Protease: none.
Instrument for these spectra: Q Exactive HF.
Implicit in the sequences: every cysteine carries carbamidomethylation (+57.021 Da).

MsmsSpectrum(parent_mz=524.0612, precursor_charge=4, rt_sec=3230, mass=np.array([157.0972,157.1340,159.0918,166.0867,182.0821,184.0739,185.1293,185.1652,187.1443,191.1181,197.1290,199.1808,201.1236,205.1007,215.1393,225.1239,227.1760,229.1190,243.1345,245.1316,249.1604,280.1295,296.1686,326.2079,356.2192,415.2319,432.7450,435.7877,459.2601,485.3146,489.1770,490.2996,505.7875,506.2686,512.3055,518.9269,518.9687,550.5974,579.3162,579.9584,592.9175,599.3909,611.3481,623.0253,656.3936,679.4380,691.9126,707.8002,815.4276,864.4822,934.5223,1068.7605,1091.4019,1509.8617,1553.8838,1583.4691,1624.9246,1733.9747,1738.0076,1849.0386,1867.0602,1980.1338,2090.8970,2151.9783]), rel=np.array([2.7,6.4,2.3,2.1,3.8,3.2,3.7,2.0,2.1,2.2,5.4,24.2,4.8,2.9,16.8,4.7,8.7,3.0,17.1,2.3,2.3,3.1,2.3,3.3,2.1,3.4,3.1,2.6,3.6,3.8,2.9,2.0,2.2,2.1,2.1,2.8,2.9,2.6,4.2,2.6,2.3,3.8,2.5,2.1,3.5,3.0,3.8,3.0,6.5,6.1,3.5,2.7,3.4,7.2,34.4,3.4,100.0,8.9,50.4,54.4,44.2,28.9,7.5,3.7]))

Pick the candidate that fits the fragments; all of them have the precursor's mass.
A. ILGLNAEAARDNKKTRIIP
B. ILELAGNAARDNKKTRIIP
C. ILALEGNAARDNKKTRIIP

B
Matched b and y ions stand at 8 for A, 12 for B and 9 for C.

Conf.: 0.99
Assigned peaks: 157.13 internal LA-CO; 185.13 internal LA; 199.18 a2; 215.14 internal LE-CO; 225.12 internal LE-H2O; 227.18 b2; 243.13 internal LE; 356.22 b3; 485.31 y8^2; 599.39 y5; 623.03 y17^3; 656.39 y11^2; 691.91 y12^2; 1553.88 y14; 1624.92 y15; 1733.97 b16-H2O; 1738.01 y16; 1849.04 y17-H2O; 1867.06 y17; 1980.13 y18